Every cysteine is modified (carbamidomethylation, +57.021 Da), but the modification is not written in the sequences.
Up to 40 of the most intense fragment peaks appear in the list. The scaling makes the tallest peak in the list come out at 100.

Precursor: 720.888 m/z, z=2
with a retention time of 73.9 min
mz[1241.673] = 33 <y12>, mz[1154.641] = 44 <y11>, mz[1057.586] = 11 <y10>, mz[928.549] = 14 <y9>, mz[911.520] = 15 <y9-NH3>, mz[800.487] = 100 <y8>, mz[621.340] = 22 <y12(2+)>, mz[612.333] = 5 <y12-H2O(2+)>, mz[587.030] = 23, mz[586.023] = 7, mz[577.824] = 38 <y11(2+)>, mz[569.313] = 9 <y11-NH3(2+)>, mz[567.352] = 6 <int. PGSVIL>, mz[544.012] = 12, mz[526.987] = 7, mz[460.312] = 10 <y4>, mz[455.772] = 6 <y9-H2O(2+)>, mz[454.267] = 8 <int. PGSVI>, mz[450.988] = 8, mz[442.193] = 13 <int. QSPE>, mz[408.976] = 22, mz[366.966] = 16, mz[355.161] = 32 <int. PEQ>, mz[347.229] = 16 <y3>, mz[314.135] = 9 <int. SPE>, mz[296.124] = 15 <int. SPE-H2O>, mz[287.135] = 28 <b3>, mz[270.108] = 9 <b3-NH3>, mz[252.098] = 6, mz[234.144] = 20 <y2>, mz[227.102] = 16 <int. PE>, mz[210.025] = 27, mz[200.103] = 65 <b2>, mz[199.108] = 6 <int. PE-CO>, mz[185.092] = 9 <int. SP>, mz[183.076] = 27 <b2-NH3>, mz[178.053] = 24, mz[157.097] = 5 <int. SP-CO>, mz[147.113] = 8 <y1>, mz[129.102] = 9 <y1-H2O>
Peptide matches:
  AQSPEQPGSVILSK (confident)
Modifications: none; Elemental formula: C62H105N17O22; Bond coverage: 9 of 13; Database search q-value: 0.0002; Observed mass: 1439.761 Da; Order not shown by the fragments: A1-Q2, P7-V10

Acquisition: Digestion protease: trypsin. Tandem mass spectra were obtained on Q Exactive.